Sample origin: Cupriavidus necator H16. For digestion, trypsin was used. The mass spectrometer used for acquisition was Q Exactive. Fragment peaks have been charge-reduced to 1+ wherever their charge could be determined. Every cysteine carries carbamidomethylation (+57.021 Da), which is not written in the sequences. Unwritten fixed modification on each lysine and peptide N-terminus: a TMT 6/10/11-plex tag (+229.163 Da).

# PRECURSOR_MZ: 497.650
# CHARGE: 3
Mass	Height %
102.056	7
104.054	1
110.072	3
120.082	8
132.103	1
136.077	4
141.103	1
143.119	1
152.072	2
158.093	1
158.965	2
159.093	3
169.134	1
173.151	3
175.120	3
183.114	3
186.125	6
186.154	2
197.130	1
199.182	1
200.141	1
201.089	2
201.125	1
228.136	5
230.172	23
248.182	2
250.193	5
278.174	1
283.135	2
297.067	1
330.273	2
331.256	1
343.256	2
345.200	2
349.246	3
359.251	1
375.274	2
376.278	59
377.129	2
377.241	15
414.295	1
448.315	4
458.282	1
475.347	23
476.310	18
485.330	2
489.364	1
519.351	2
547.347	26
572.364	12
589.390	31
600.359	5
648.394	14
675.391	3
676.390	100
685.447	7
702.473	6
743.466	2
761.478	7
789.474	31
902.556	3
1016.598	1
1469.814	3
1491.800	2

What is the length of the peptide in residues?
Peptide length = 9 residues.

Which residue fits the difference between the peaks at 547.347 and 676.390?
A difference of 129.043 is observed; it matches glutamate (E), residue mass 129.043.

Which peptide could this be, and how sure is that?
FVAEILNVK
Reliability: 99%
Not ruled out: none in contention

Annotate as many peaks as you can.
Imm-E (102.056), Imm-F (120.082), internal LN-CO (200.141), internal AE (201.089), internal LN (228.136), intact tag (230.172), a(1) (349.246), y(1)-NH3 (359.251), y(1) (376.278), b(1) (377.241), a(2) (448.315), y(2) (475.347), b(2) (476.310), a(3) (519.351), b(3) (547.347), y(3)-NH3 (572.364), y(3) (589.390), a(4) (648.394), b(4) (676.390), y(4)-NH3 (685.447), y(4) (702.473), a(5) (761.478), b(5) (789.474), b(6) (902.556), b(7) (1016.598)